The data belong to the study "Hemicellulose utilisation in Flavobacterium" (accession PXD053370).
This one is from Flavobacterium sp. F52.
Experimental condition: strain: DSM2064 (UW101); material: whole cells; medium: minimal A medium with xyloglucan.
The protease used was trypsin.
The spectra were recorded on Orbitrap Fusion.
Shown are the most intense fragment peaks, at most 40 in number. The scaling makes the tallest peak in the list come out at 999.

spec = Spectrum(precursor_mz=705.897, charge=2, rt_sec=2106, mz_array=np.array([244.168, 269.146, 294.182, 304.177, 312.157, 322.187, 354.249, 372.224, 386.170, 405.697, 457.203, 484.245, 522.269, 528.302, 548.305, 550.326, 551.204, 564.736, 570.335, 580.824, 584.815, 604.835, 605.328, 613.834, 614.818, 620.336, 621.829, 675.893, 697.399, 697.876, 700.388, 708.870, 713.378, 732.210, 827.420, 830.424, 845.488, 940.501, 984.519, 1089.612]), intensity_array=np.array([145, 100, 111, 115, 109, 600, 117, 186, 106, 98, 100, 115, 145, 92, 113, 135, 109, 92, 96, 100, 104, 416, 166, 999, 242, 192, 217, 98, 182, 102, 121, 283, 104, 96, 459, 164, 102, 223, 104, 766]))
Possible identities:
- ALHPFFNIVQPK (firm)
Mods: none; Elemental formula: C69H103N17O15; Monoisotopic mass: 1409.7820 Da; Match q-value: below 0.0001; Measured neutral mass: 1409.779 Da
Annotation: 613.83 = y10²⁺, 1089.61 = y9, 322.19 = b3, 827.42 = b7, 940.50 = b8, 372.22 = y3, 605.33 = y10-NH3²⁺, 244.17 = y2, 522.27 = int FFNI, 304.18 = b3-H2O, 548.31 = b5-H2O, 713.38 = b6, 845.49 = y7, 405.70 = b7-NH3²⁺